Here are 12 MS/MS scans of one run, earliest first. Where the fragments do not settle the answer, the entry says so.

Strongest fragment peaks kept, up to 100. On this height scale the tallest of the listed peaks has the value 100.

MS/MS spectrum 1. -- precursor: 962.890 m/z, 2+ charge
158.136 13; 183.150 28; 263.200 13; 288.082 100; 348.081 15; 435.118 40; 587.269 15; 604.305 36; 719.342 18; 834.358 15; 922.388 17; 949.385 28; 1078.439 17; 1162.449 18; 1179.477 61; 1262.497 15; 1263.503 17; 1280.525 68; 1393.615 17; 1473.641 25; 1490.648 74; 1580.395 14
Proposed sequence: DGDM[+15.9949]PLTTEDDDERVSN
Est. probability: 99%
Could also be: none in contention
Assigned peaks: 288.08 is b3 | 435.12 is b4 | 604.31 is y5 | 834.36 is y7 | 949.39 is y8 | 1078.44 is y9 | 1162.45 is y10-NH3 | 1179.48 is y10 | 1263.50 is y11-NH3 | 1280.53 is y11 | 1393.62 is y12 | 1473.64 is y13-NH3 | 1490.65 is y13

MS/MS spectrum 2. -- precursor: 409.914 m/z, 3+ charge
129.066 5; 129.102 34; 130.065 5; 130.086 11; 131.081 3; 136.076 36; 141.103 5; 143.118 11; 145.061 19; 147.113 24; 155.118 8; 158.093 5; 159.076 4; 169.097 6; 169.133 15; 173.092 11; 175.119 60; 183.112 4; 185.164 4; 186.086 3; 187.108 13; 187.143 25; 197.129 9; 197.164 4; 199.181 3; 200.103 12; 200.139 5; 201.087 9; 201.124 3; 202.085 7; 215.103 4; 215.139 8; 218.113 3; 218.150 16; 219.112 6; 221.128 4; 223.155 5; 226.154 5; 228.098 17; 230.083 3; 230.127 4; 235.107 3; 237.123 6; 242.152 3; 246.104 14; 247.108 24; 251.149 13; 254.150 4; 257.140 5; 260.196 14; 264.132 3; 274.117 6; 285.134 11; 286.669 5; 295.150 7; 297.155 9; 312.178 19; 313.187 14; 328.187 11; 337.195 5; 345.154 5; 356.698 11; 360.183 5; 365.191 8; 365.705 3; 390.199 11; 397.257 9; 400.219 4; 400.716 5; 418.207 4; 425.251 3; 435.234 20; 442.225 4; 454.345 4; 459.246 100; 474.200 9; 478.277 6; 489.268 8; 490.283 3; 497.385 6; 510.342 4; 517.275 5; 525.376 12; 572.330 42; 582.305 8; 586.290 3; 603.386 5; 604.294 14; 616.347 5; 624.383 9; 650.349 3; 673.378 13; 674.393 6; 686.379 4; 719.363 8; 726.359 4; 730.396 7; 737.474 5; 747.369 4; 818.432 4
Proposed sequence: KIVLAVDVGDAK
Est. probability: 90%
Could also be: none in contention
Assigned peaks: 129.10 is y1-H2O | 130.09 is y1-NH3 | 147.11 is y1 | 200.14 is y2-H2O | 201.12 is y2-NH3 | 218.15 is y2 | 390.20 is y4 | 489.27 is y5 | 497.39 is a5 | 525.38 is b5 | 604.29 is y6

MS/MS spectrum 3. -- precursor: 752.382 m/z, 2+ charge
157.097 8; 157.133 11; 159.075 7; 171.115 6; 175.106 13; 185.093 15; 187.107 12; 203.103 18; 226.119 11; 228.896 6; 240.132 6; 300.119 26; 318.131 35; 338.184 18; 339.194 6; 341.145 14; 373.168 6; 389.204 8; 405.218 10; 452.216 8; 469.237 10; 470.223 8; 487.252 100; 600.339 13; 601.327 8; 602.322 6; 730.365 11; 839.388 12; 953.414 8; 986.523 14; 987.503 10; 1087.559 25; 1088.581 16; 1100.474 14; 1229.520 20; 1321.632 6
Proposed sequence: TTDVTGSIELPQDK
Est. probability: 90%
Could also be: none in contention
Assigned peaks: 159.08 is internal TG | 175.11 is a2 | 185.09 is b2-H2O | 203.10 is b2 | 226.12 is internal PQ | 300.12 is b3-H2O | 318.13 is b3 | 341.15 is internal PQD | 373.17 is y3-NH3 | 469.24 is y4-H2O | 470.22 is y4-NH3 | 487.25 is y4 | 600.34 is y5 | 986.52 is y9 | 1087.56 is y10

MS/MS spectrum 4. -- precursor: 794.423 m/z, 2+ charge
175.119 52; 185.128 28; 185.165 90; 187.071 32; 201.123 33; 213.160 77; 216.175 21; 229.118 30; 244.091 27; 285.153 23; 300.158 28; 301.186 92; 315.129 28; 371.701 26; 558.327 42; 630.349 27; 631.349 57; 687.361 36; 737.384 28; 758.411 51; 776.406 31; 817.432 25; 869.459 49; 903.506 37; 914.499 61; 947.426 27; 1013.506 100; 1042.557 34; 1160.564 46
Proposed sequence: VLFGEQGVAEGLSPGK
Est. probability: 90%
Could also be: none in contention
Assigned peaks: 185.17 is a2 | 187.07 is internal GE | 201.12 is internal LS | 213.16 is b2 | 300.16 is internal VAE | 301.19 is y3 | 315.13 is internal GEQ | 558.33 is y6 | 687.36 is y7 | 758.41 is y8 | 914.50 is y10 | 1013.51 is b10-NH3 | 1042.56 is y11

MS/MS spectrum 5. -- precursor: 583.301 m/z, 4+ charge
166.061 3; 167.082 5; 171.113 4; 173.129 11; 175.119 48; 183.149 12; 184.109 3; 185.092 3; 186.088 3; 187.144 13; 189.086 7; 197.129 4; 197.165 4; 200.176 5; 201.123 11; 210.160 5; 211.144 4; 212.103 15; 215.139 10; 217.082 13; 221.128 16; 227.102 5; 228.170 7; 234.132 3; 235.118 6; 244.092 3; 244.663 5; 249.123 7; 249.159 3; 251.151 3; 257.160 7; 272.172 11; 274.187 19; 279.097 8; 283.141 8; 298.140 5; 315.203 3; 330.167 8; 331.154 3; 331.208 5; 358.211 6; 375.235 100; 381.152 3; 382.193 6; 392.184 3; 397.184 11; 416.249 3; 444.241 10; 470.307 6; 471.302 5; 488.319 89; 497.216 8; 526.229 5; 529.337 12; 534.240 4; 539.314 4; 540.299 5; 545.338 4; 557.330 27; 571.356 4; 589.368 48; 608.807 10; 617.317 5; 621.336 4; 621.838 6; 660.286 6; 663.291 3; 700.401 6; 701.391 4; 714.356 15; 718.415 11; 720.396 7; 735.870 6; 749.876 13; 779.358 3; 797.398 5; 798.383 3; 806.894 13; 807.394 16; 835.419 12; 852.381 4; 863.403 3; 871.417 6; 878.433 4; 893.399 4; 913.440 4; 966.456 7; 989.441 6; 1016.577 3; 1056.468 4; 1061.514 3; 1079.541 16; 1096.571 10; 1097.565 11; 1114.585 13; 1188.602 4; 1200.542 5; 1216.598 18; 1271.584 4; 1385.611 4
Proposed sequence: KVSELYDMIHPNANETLTVR
Est. probability: 99%
Could also be: none in contention
Assigned peaks: 173.13 is internal TV-CO | 175.12 is y1 | 184.11 is internal PN-CO | 186.09 is internal NA | 187.14 is internal TL-CO | 189.09 is internal SE-CO | 197.13 is internal TL-H2O | 200.18 is a2 | 201.12 is internal TV | 210.16 is b2-H2O | 211.14 is b2-NH3 | 212.10 is internal PN | 215.14 is internal TL | 217.08 is internal SE | 228.17 is b2 | 235.12 is internal HP | 244.09 is internal NE | 244.66 is y4(2+) | 251.15 is internal IH | 257.16 is y2-NH3 | 274.19 is y2 | 279.10 is internal YD | 283.14 is internal PNA | 315.20 is b3 | 330.17 is internal SEL | 358.21 is y3-NH3 | 375.24 is y3 | 382.19 is internal MIH | 392.18 is internal LYD | 397.18 is internal PNAN | 416.25 is a4 | 444.24 is b4 | 470.31 is y4-H2O | 488.32 is y4 | 497.22 is internal DMIH | 526.23 is internal PNANE | 529.34 is a5 | 539.31 is b5-H2O | 540.30 is b5-NH3 | 557.33 is b5 | 571.36 is y5-H2O | 589.37 is y5 | 608.81 is b10(2+) | 617.32 is y11-H2O(2+) | 700.40 is y6-H2O | 701.39 is y6-NH3 | 714.36 is b12(2+) | 718.42 is y6 | 720.40 is b6 | 749.88 is b13(2+) | 797.40 is y14-NH3(2+) | 798.38 is b14-NH3(2+) | 806.89 is b14(2+) | 807.39 is b14(2+) M+1 | 835.42 is b7 | 871.42 is b15(2+) | 878.43 is y15-H2O(2+) | 966.46 is b8 | 1079.54 is b9 | 1096.57 is y10-H2O | 1097.57 is y10-NH3 | 1114.59 is y10 | 1188.60 is a10 | 1216.60 is b10

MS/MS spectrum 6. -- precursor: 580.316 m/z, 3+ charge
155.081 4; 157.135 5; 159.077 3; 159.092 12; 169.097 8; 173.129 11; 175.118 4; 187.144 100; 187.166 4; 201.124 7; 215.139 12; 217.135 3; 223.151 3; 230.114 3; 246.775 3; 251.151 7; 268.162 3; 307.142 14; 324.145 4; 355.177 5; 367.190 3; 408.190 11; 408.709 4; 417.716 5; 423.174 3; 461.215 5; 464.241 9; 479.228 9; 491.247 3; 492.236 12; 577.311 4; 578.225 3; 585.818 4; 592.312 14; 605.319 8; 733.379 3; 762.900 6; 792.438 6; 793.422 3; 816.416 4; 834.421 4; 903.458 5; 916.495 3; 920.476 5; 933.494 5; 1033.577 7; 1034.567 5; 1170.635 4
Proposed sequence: TIPAWHIQTVIATC[+57.0215]K
Est. probability: 99%
Could also be: none in contention
Assigned peaks: 159.09 is W immonium | 169.10 is internal PA | 173.13 is internal TV-CO | 187.14 is a2 | 201.12 is internal TV | 215.14 is b2 | 230.11 is internal QT | 251.15 is internal HI | 307.14 is y2 | 324.15 is internal WH | 355.18 is internal PAW | 408.19 is y3 | 461.22 is y4-H2O | 479.23 is y4 | 492.24 is internal PAWH | 577.31 is y10-NH3(2+) | 585.82 is y10(2+) | 592.31 is y5 | 605.32 is internal PAWHI | 733.38 is internal PAWHIQ | 762.90 is y13(2+) | 792.44 is y7 | 903.46 is y8-NH3 | 920.48 is y8 | 1033.58 is y9 | 1170.64 is y10

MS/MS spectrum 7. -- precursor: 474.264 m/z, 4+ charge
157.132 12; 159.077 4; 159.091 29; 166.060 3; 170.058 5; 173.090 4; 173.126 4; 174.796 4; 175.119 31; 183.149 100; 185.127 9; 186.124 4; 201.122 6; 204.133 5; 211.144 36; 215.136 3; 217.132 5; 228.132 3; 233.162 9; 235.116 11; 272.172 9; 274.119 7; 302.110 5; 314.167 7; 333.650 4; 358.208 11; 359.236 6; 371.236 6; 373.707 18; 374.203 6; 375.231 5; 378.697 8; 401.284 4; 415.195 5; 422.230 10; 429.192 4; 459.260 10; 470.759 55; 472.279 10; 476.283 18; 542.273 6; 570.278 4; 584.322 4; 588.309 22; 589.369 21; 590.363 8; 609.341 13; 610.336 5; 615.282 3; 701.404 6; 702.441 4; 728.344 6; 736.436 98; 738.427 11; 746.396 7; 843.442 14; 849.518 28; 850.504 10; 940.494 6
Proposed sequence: LAELDWILPPHHTPVR
Est. probability: 99%
Could also be: none in contention
Assigned peaks: 157.13 is a2 | 159.09 is W immonium | 175.12 is y1 | 185.13 is b2 | 186.12 is y3(2+) | 228.13 is y4-NH3(2+) | 314.17 is b3 | 371.24 is y3 | 373.71 is y6(2+) | 415.20 is internal LDW | 422.23 is y7(2+) | 429.19 is internal AELD | 470.76 is y8(2+) | 472.28 is y4 | 542.27 is b5 | 609.34 is y5 | 728.34 is b6 | 746.40 is y6 | 843.44 is y7 | 940.49 is y8

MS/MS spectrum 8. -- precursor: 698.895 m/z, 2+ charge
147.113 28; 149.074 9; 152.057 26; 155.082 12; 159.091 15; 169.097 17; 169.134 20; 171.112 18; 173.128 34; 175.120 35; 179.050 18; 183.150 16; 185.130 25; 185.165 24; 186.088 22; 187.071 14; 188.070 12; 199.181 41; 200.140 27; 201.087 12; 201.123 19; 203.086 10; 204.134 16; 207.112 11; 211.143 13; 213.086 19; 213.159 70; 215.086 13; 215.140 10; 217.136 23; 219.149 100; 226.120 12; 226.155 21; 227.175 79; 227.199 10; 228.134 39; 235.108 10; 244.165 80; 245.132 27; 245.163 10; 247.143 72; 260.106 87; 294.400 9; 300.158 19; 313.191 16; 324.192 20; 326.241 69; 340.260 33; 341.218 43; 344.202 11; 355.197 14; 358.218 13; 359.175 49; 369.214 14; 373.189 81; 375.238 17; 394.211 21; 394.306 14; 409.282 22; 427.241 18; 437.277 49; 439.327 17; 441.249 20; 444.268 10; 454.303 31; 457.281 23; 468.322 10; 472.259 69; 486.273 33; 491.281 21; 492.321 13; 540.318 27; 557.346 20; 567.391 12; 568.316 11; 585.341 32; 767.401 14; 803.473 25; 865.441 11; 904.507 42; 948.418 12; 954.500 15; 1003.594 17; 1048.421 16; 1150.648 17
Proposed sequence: FVFVTGGVVSSLGK
Est. probability: 99%
Could also be: none in contention
Assigned peaks: 147.11 is y1 | 204.13 is y2 | 219.15 is a2 | 247.14 is b2 | 394.21 is b3 | 491.28 is y5 | 904.51 is y10 | 1150.65 is y12

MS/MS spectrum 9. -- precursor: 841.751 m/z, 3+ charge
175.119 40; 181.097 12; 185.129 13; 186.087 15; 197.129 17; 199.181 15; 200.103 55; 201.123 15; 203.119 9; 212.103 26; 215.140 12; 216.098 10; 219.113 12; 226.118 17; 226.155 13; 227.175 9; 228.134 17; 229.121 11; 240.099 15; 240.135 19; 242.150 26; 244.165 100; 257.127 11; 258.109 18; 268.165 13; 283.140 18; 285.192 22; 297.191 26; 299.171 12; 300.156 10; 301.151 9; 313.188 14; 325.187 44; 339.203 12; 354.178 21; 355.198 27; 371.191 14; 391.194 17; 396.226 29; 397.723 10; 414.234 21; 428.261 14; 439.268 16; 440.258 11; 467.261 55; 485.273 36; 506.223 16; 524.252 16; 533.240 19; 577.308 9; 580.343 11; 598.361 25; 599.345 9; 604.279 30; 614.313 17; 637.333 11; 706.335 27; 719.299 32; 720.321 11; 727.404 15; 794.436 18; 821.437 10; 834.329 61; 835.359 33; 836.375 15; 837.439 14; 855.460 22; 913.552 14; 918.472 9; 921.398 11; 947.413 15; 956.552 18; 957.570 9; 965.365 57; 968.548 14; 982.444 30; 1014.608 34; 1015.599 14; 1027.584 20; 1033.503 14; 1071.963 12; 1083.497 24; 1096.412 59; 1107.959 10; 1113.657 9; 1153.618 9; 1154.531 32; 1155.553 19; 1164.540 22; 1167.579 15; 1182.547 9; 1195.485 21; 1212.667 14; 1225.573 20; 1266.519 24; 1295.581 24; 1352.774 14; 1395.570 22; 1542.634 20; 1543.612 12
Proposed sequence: AAPGGIPTTVAFSQAATFESLDTDR
Est. probability: 90%
Could also be: none in contention
Assigned peaks: 175.12 is y1 | 240.14 is b3 | 301.15 is y5-H2O(2+) | 354.18 is b5 | 391.19 is y3 | 439.27 is a6 | 467.26 is b6 | 506.22 is y4 | 604.28 is y11-H2O(2+) | 706.34 is y6 | 982.44 is y8 | 1083.50 is y9 | 1154.53 is y10 | 1225.57 is y11

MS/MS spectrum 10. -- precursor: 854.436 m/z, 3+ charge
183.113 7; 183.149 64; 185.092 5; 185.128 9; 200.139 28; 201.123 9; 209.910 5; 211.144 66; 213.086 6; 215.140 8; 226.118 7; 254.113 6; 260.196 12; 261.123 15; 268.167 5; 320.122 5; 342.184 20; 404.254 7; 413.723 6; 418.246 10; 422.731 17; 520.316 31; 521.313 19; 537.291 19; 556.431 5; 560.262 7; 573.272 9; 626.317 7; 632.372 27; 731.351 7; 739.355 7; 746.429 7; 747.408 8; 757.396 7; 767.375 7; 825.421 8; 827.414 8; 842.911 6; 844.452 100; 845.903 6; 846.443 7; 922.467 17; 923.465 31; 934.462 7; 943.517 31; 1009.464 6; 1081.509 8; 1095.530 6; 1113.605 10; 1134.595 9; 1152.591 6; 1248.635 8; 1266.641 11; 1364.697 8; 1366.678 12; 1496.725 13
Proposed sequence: GLLENLGC[+57.0215]EVTDFGIVPDTLAATR
Est. probability: 90%
Could also be: none in contention
Assigned peaks: 320.12 is internal DFG | 413.72 is y8-H2O(2+) | 418.25 is y4 | 422.73 is y8(2+) | 632.37 is y6 | 747.41 is y7 | 827.41 is y8-NH3 | 844.45 is y8 | 943.52 is y9 | 1113.61 is y11

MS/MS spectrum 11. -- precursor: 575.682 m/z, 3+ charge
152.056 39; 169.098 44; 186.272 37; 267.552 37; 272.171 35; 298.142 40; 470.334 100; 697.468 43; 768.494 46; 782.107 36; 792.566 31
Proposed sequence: GVIVAFEAAVAGGIPIIK
Est. probability: 60%
Could also be: something else (40%)
Assigned peaks: 470.33 is y4 | 697.47 is y7 | 768.49 is y8

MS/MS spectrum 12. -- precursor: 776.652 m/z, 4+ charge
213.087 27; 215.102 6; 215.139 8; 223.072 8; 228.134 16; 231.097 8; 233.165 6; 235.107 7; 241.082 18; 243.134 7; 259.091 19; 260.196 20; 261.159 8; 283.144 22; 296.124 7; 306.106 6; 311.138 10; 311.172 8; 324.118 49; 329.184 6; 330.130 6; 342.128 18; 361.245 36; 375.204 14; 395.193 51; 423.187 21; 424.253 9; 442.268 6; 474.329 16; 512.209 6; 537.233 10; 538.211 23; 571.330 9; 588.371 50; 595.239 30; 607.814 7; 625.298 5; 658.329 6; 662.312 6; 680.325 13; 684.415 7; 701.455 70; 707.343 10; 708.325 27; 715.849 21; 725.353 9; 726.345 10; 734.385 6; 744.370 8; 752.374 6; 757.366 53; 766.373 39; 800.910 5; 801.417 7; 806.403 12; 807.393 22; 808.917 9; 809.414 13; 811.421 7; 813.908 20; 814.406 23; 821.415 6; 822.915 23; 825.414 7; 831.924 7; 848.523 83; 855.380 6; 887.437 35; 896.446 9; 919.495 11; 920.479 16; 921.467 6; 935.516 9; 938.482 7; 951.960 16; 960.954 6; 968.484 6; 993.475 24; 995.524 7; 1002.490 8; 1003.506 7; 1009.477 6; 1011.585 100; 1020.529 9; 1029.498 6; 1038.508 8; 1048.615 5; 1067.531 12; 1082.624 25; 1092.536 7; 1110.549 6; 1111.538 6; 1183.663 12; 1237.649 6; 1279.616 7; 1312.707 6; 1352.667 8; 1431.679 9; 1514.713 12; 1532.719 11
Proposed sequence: QPDVDGIVITHGTDTIEETAYFLNLTLK
Est. probability: 90%
Could also be: none in contention
Assigned peaks: 213.09 is internal PD | 215.10 is internal DV | 215.14 is internal IT | 228.13 is internal LN | 231.10 is internal ET | 233.17 is internal FL-CO | 235.11 is internal AY | 241.08 is internal EE-H2O | 243.13 is internal IE | 259.09 is internal EE | 260.20 is y2 | 261.16 is internal FL | 283.14 is internal YF-CO | 311.14 is internal YF | 311.17 is internal NLT-H2O | 324.12 is b3-NH3 | 329.18 is internal NLT | 330.13 is internal DVD | 361.25 is y3 | 375.20 is internal FLN | 423.19 is b4-NH3 | 442.27 is internal LNLT | 474.33 is y4 | 537.23 is b5-H2O | 538.21 is b5-NH3 | 588.37 is y5 | 595.24 is b6-NH3 | 607.81 is b12-H2O(2+) | 658.33 is b13-H2O(2+) | 701.46 is y6 | 707.34 is b7-H2O | 708.33 is b7-NH3 | 715.85 is b14-H2O(2+) | 725.35 is b7 | 766.37 is b15-H2O(2+) | 806.40 is b8-H2O | 807.39 is b8-NH3 | 822.92 is b16-H2O(2+) | 831.92 is b16(2+) | 848.52 is y7 | 887.44 is b17-H2O(2+) | 896.45 is b17(2+) | 919.50 is b9-H2O | 920.48 is b9-NH3 | 951.96 is b18-H2O(2+) | 960.95 is b18(2+) | 1002.49 is b19-H2O(2+) | 1011.59 is y8 | 1020.53 is b10-H2O | 1082.62 is y9 | 1183.66 is y10 | 1237.65 is y22-H2O(2+) | 1312.71 is y11 | 1431.68 is b14-NH3 | 1532.72 is b15-NH3

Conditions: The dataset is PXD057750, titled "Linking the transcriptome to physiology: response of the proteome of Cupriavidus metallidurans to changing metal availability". Taxon: Cupriavidus metallidurans CH34. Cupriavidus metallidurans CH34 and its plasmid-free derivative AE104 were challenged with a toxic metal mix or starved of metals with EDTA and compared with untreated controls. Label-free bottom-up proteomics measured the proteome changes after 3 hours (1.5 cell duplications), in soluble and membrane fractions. The sample: medium: Tris-buffered mineral salt medium with sodium gluconate. For digestion, trypsin was used. The spectra come from Orbitrap Exploris 480, and fragmentation was by HCD.